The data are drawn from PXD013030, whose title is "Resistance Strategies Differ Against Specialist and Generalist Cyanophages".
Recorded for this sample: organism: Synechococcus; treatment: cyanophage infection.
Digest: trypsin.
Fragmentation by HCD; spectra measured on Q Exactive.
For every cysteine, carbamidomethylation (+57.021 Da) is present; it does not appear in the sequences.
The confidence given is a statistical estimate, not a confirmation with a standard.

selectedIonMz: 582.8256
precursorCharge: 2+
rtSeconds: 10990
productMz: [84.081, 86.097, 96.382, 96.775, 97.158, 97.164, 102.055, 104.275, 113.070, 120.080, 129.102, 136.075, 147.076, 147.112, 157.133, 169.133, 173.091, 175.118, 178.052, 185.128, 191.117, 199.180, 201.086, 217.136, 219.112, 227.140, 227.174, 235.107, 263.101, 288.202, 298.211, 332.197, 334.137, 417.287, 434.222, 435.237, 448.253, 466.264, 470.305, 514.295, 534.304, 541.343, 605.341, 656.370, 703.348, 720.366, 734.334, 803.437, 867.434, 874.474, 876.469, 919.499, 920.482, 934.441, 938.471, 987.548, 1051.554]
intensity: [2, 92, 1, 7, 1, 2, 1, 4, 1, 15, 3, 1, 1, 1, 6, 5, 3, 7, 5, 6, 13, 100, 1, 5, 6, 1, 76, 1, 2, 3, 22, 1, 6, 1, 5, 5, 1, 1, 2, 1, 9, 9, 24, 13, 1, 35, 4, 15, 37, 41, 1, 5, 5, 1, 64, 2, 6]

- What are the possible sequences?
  {"LLAFDAVM[Oxidation]LR": "99%"}

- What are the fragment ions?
  86.097 imm(L/I), 120.080 imm(F), 157.133 internal LA-CO, 175.118 y1, 185.128 internal LA, 191.117 internal AF-CO, 199.180 a2, 219.112 internal AF, 227.174 b2, 235.107 internal FD-CO, 263.101 internal FD, 288.202 y2, 298.211 b3, 332.197 internal LAF, 334.137 internal AFD, 434.222 y7++, 435.237 y3, 470.305 y4-CH4SO, 534.304 y4, 541.343 y5-CH4SO, 605.341 y5, 656.370 y6-CH4SO, 720.366 y6, 803.437 y7-CH4SO, 867.434 y7, 874.474 y8-CH4SO, 938.471 y8, 1051.554 y9

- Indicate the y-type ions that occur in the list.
  y1, y2, y3, y4, y5, y6, y7, y8 and y9.

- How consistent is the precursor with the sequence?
  Expected m/z 582.8259; deviation -0.5 ppm.

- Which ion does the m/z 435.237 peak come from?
  The ion y3 accounts for m/z 435.237: the last 3 residues (MLR), charge 1+.